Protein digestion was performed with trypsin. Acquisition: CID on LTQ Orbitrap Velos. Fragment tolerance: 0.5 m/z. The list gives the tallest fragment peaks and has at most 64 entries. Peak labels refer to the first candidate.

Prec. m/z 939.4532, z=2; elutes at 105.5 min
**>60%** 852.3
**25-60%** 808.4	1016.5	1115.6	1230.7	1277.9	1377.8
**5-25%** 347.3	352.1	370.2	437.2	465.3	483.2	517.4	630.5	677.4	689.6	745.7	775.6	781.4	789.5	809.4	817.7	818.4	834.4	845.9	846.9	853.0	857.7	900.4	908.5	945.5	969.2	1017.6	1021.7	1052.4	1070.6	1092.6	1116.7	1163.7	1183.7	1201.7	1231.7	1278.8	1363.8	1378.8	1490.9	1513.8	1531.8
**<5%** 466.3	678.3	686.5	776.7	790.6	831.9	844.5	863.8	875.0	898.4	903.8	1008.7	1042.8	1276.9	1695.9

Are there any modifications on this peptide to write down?
Yes, it bears carbamidomethylation on C12.

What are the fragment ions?
y9 = 1016.5, y11 = 1230.7, y10 = 1115.6, y12 = 1377.8, y7 = 808.4, y6 = 677.4, y9 iso1 = 1017.6, y11 iso1 = 1231.7, y10 iso1 = 1116.7, b5-H2O = 483.2, y12 iso1 = 1378.8, y5 = 517.4, b10-H2O = 1052.4, y7 iso1 = 809.4, y8 = 945.5, b11 = 1201.7, b14-H2O = 1513.8, b10 = 1070.6, b4-H2O = 370.2, b14 = 1531.8, y3 = 347.3, y13 = 1490.9, y14(2+) = 789.5, a8 = 834.4, y16(2+) = 875.0, b8-H2O = 844.5, y6 iso1 = 678.3

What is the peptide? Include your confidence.
  ENGSLFDVAHMC(cam)GLSLK (prob. 0.99)

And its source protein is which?
Aminomethyltransferase, mitochondrial (GDCST, O65396), residues 77 to 93 (shared; other genes: 1).

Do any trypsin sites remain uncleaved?
Zero missed sites.